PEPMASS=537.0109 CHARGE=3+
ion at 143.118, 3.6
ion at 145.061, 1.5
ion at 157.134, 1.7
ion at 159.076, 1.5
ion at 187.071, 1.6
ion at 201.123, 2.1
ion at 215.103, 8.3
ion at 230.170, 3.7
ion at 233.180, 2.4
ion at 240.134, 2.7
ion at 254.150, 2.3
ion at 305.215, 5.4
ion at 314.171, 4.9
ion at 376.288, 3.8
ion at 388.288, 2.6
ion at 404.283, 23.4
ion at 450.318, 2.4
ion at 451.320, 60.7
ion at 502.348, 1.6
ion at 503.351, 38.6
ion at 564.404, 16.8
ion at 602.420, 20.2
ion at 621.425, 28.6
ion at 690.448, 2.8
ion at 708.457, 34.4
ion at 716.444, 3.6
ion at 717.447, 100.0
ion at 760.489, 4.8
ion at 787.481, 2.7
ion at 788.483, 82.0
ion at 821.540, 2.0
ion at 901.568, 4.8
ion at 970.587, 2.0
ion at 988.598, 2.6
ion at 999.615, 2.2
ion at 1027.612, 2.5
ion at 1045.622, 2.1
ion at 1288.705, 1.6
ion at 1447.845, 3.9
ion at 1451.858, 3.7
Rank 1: [TMTpro]-VVVDALSGLK[TMTpro], 99%
Modifications: a TMTpro tag on the N-terminus and a TMTpro tag on K10; Precursor mass error: +0.1 ppm; Intensity explained: 92%; Backbone bonds with an ion: 9 of 9; Species: Rattus norvegicus; Measured neutral mass: 1608.011 Da; Residues the ladder does not order: none
What each peak is: SG internal = 145.06, DA-CO internal = 159.08, DA internal = 187.07, LS internal = 201.12, VD internal = 215.10, cleaved tag = 305.22, VVD internal = 314.17, a1 = 376.29, b1 = 404.28, y1 = 451.32, b2 = 503.35, y2 = 564.40, b3 = 602.42, y3 = 621.43, y4-H2O = 690.45, y4 = 708.46, b4 = 717.45, a5 = 760.49, b5 = 788.48, y5 = 821.54, b6 = 901.57, b7-H2O = 970.59, b7 = 988.60, b8-H2O = 1027.61, b8 = 1045.62

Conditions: The sample is from Rattus norvegicus. Sample conditions: material: hippocampus; time: aged (70 weeks old at start); tmt mix: ethanol gavage and water gavage rats; fraction: 15. The protease here was trypsin. What were the spectra measured on? Q Exactive HF.